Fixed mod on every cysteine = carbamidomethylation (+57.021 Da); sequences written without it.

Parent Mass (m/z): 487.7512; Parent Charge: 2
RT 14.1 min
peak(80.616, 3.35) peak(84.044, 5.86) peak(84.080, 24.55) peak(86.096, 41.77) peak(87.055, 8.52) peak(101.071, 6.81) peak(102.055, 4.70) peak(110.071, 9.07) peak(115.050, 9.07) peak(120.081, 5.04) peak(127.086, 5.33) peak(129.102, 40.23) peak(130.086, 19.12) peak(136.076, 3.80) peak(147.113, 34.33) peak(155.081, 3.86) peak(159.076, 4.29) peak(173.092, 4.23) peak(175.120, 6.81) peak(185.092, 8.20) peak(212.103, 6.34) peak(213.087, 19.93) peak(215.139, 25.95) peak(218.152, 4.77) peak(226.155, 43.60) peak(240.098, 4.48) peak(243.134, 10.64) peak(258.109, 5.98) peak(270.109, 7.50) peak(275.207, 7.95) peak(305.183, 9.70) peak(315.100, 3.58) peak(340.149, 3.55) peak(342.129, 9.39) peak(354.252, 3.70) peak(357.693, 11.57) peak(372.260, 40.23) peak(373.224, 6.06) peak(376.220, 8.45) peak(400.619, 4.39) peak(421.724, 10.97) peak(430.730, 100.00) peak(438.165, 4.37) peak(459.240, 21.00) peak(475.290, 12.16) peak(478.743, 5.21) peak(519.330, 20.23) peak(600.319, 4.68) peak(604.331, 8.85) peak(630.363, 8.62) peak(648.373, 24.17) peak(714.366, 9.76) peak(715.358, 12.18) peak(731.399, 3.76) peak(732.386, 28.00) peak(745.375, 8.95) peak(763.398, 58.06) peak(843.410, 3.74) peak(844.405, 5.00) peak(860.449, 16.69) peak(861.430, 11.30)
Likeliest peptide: GGPDEFPKK 0.99
Modified residues: none
Formula: C44H67N11O14
Theoretical neutral mass: 973.4869 Da
Neutral mass: 973.488 Da
Stretches of unproven order: none
Ions assigned: y7(2+) (430.730), y6 (763.398), internal PK (226.155), y1-18 (129.102), y3 (372.260), y1 (147.113), imm(K-17) (84.080), y5 (648.373), y8(2+) (459.240), y4 (519.330), internal PD (213.087), y1-17 (130.086), y7 (860.449), y7-18(2+) (421.724), internal PDE (342.129), b2 (115.050), y5-18 (630.363), a2 (87.055), internal PD-28 (185.092), y2 (275.207), internal GPD (270.109), b3 (212.103), internal FPK (373.224), imm(E-18) (84.044), internal GP-28 (127.086), p-18(2+) (478.743), imm(F) (120.081), imm(E) (102.055), b5-18 (438.165), internal GP (155.081), y3-18 (354.252)

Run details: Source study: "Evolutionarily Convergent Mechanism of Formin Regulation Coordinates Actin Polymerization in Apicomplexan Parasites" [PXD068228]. The sample material stems from Toxoplasma gondii ME49. Digestion enzyme: trypsin. Acquisition was done on Orbitrap Eclipse.